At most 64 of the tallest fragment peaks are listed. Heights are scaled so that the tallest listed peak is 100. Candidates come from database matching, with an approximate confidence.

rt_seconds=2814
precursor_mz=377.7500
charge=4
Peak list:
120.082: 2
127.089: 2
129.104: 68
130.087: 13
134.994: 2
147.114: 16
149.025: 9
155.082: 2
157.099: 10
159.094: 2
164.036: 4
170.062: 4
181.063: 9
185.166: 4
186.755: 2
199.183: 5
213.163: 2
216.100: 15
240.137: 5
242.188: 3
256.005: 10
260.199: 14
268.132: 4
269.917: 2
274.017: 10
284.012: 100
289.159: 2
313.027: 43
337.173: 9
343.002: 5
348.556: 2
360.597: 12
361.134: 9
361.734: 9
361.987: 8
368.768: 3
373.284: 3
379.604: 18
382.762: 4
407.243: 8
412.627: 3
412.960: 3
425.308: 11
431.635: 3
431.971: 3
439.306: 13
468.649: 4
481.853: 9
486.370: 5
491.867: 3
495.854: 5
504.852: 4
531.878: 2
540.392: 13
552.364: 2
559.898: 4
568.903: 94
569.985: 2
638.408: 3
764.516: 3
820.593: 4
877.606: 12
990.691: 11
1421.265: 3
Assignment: SQGVGPIRKVLLLK, firm
Modifications: none; Elemental formula: C69H126N20O17; Monoisotopic mass: 1506.9610 Da; Error: +6.6 ppm; Intensity explained: 43%; Backbone bonds with an ion: 9 of 13; Organism: Homo sapiens; Observed mass: 1506.971 Da; Order not shown by the fragments: S1-Q2, I7-V10
What each peak is:
m/z 147.114: y1 +K
m/z 260.199: y2 +L
m/z 373.284: y3 +L
m/z 486.370: y4 +L
m/z 491.867: y8²⁺
m/z 540.392: y9²⁺ +P
m/z 360.597: y9³⁺
m/z 568.903: y10²⁺ +G
m/z 379.604: y10³⁺
m/z 412.627: y11³⁺ +V
m/z 431.635: y12³⁺ +G
m/z 216.100: b2 +SQ
m/z 129.104: y1-H2O
m/z 130.087: y1-NH3
m/z 242.188: y2-H2O
m/z 531.878: y9-NH3²⁺
m/z 412.960: y11³⁺ iso1
m/z 431.971: y12³⁺ iso1

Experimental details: Sample from Homo sapiens. enzyme=trypsin. The experiment used HCD for fragmentation.